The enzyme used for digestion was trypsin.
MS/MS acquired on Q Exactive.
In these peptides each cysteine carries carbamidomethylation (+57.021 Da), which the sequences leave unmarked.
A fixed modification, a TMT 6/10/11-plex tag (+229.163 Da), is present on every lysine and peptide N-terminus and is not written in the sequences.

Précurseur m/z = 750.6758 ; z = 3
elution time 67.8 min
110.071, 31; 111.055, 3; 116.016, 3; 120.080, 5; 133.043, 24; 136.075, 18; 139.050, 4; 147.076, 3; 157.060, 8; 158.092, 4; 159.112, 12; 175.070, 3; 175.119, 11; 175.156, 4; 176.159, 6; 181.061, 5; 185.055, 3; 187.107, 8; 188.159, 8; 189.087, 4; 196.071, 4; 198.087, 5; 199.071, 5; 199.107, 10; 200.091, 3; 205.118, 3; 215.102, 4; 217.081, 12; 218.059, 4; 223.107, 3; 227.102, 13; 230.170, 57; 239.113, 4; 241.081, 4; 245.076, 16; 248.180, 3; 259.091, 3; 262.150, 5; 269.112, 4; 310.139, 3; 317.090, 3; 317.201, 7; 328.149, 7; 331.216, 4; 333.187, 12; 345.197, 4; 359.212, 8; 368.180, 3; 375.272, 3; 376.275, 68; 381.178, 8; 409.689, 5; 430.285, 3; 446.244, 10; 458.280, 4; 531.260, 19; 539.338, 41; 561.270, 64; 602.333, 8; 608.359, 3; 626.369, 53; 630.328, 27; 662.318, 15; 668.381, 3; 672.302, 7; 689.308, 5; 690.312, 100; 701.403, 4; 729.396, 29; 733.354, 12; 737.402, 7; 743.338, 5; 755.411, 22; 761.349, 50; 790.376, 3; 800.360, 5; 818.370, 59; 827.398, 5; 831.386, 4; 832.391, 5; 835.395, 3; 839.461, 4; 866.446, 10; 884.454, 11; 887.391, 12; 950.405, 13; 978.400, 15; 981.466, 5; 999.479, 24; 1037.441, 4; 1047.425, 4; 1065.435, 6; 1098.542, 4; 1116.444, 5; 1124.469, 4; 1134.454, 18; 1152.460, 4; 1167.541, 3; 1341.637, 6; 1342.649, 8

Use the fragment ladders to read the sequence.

The precursor, m/z 750.6758 with charge state 3+, has neutral mass 2249.006 Da.

y fragments, read from the C-terminus, starting with one water and one proton (19.018):
y1 376.275: +357.257 = K(+229.16)
y2 539.338: +163.063 = Y
y3 626.369: +87.031 = S
y4 755.411: +129.042 = E
y5 884.454: +129.043 = E
y6 999.479: +115.025 = D
y7 1098.542: +99.063 = V
Step from the final y ion to the whole peptide (MH+): 1151.47 = a gap of unknown composition

The b ladder begins at 1.007 (a proton) and is read from the N-terminus:
b1 317.201: +316.194 = S with the terminal +229.16
b2 446.244: +129.043 = E
b3 561.270: +115.026 = D
b4 690.312: +129.042 = E
b5 761.349: +71.037 = A
b6 818.370: +57.021 = G
b7 978.400: +160.030 = C(+57.02)
b8 1065.435: +87.035 = S
b9 1152.460: +87.025 = S

The matched sequence, SEDEAGCSSVDEESYK, has a theoretical mass of 2249.005 Da.

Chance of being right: 99%
Interpreted peaks: 133.04 -> immonium C(cam), 136.08 -> immonium Y, 147.08 -> internal-SS-CO, 157.06 -> internal-SS-H2O, 159.11 -> internal-SV-CO, 175.07 -> internal-SS, 187.11 -> internal-SV, 189.09 -> internal-ES-CO, 199.07 -> internal-ES-H2O, 215.10 -> internal-VD, 217.08 -> internal-ES, 218.06 -> internal-GC, 230.17 -> tag ion, 241.08 -> internal-EE-H2O, 245.08 -> internal-ED, 259.09 -> internal-EE, 317.20 -> b1, 376.28 -> y1, 446.24 -> b2, 539.34 -> y2, 561.27 -> b3, 608.36 -> y3-H2O, 626.37 -> y3, 662.32 -> a4, 672.30 -> b4-H2O, 690.31 -> b4, 733.35 -> a5, 737.40 -> y4-H2O, 743.34 -> b5-H2O, 755.41 -> y4, 761.35 -> b5, 790.38 -> a6, 800.36 -> b6-H2O, 818.37 -> b6, 866.45 -> y5-H2O, 884.45 -> y5, 950.41 -> a7, 978.40 -> b7, 981.47 -> y6-H2O, 999.48 -> y6, 1037.44 -> a8, 1047.43 -> b8-H2O, 1065.44 -> b8, 1098.54 -> y7, 1124.47 -> a9, 1134.45 -> b9-H2O, 1152.46 -> b9